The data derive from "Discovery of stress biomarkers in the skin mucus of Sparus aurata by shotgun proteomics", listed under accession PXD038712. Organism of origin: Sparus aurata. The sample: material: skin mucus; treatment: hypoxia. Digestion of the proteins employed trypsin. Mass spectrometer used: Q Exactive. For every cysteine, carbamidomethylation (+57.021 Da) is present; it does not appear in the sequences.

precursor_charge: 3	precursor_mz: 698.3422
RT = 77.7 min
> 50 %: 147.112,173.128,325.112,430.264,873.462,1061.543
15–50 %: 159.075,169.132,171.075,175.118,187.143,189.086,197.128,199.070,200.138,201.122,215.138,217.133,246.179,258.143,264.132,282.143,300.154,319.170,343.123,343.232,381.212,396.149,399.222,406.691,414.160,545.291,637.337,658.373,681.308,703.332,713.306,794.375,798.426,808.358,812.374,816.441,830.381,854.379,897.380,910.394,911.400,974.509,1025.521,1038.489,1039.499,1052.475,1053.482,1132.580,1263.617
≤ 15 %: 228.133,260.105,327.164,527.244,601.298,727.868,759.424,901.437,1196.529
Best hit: ESGSAPTTVMASTGGTLDSPVK
How sure: very high, 99%
Calculated mass: 2091.9994 Da
Mass error: +2.6 ppm
Share of listed intensity explained: 60%
Backbone bonds with an ion: 13 of 21
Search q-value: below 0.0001
Protein match: Eukaryotic translation initiation factor 3 subunit H (EIF3H, A0A671X900)
Position in protein: 6-27
Neutral mass: 2092.005 Da
Stretches of unproven order: E1-V9
Peak labels: 873.46 is y9 | 173.13 is int TV-CO | 147.11 is y1 | 430.26 is y4 | 1061.54 is y11 | 816.44 is y8 | 343.23 is y3 | 201.12 is int TV | 1132.58 is y12 | 974.51 is y10 | 282.14 is int PTT-H2O | 199.07 is b2-H2O | 300.15 is int PTT | 343.12 is b4-H2O | 545.29 is y5 | 187.14 is int TL-CO | 812.37 is b9-H2O | 1263.62 is y13 | 399.22 is int PTTV | 830.38 is b9 | 189.09 is a2 | 798.43 is y8-H2O | 658.37 is y6 | 169.13 is int PV-CO | 414.16 is b5-H2O | 197.13 is int PV | 215.14 is int TL | 246.18 is y2 | 159.08 is int SA | 713.31 is b8-H2O | 759.42 is y7 | 601.30 is int PTTVMA
Probably mixed in: RQFYEEGKPFTCLDGSR (3+), giving 175.12 is y1 | 319.17 is y3 | 808.36 is y7 | 910.39 is b7 | 1038.49 is b8 | 1052.48 is y9